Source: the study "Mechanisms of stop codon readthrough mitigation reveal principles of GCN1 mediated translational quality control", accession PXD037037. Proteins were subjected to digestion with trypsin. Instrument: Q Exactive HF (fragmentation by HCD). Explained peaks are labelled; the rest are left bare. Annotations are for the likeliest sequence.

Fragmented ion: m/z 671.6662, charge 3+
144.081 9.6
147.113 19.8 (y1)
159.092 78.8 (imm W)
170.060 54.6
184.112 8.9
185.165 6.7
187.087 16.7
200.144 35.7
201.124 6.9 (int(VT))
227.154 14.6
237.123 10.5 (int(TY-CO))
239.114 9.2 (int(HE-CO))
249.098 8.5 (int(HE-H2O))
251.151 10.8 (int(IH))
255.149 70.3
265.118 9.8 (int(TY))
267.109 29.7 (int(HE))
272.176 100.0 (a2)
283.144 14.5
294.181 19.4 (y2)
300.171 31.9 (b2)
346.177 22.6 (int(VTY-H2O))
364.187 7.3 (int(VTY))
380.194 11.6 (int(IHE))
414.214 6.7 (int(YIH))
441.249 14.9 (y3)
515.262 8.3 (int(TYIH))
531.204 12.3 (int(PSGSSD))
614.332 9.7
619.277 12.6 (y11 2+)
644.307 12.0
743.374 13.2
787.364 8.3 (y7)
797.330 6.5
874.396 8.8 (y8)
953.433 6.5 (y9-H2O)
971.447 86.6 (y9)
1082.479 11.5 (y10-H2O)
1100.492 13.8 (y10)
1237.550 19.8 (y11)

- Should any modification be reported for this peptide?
  Nope.

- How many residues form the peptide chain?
  A total of 17 residues.

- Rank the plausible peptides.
  WLVTYIHEPSGSSDFFK
Probability: 99%

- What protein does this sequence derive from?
  UBX domain-containing protein (CELE_H40L08.1, O45628, Caenorhabditis elegans), residues 165 to 181.

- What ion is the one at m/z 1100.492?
  The ion y10 accounts for m/z 1100.492: the last 10 residues (EPSGSSDFFK), charge 1+.